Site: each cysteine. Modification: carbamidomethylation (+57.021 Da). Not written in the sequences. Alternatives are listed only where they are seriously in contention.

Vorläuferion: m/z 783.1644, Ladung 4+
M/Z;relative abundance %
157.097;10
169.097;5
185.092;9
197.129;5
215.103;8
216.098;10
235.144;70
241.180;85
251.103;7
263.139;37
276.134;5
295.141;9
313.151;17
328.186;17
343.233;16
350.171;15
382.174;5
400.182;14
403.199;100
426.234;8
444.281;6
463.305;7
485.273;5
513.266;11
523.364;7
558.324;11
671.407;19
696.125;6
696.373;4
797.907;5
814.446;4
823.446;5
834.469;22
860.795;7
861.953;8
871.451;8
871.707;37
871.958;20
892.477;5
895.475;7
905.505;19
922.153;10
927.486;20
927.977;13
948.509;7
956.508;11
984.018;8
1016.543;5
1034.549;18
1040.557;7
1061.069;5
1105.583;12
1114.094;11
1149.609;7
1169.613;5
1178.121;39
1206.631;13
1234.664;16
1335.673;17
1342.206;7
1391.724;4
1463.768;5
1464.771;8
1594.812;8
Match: VYSPSQIGAFILMKMKETAEAYLNTPVK
Confidence: firm
Other possibilities: -
Formula: C143H229N33O41S2 | Calculated monoisotopic mass: 3128.6290 Da | Mass error: -0.2 ppm | Share of listed intensity explained: 56% | Bond coverage: 22 of 27 | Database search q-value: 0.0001 | From protein: Heat shock 70 kDa protein cognate 5 (Hsc70-5, P29845) | Protein positions: 160-187 | Species: Drosophila melanogaster
What each peak is:
- 157.097: SP-CO internal
- 185.092: SP internal
- 197.129: PV internal
- 216.098: SQ internal
- 235.144: a2
- 251.103: YS internal
- 263.139: b2
- 276.134: GAF internal
- 295.141: PSQ-H2O internal
- 313.151: PSQ internal
- 343.233: y3
- 350.171: b3
- 400.182: SPSQ internal
- 426.234: PSQI internal
- 444.281: y4
- 558.324: y5
- 671.407: y6
- 797.907: y14^2
- 823.446: y22^3
- 834.469: y7
- 861.953: y15^2
- 905.505: y8
- 956.508: y26^3
- 984.018: y17^2
- 1016.543: y9-H2O
- 1034.549: y9
- 1040.557: y18^2
- 1105.583: y10
- 1114.094: y19^2
- 1149.609: y20^2
- 1169.613: y21-NH3^2
- 1178.121: y21^2
- 1206.631: y11
- 1234.664: y22^2
- 1335.673: y12
- 1342.206: y24^2
- 1463.768: y13
- 1464.771: y13 13C
- 1594.812: y14

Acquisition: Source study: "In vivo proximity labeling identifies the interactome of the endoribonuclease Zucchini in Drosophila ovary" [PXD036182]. Species: Drosophila melanogaster. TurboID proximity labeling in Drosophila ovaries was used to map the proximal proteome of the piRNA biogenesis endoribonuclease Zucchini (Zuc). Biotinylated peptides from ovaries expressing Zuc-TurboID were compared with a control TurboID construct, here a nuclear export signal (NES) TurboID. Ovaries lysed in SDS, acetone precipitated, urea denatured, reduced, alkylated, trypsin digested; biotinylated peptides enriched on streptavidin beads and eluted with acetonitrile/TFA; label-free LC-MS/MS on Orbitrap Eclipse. Conditions of this sample: material: ovary; genotype: transgenic Zucchini-TurboID; treatment: bait: Zucchini-TurboID; extract: streptavidin-enriched biotinylated peptides. Proteolysis was carried out with trypsin. Note that the data were acquired on Orbitrap Eclipse with HCD fragmentation.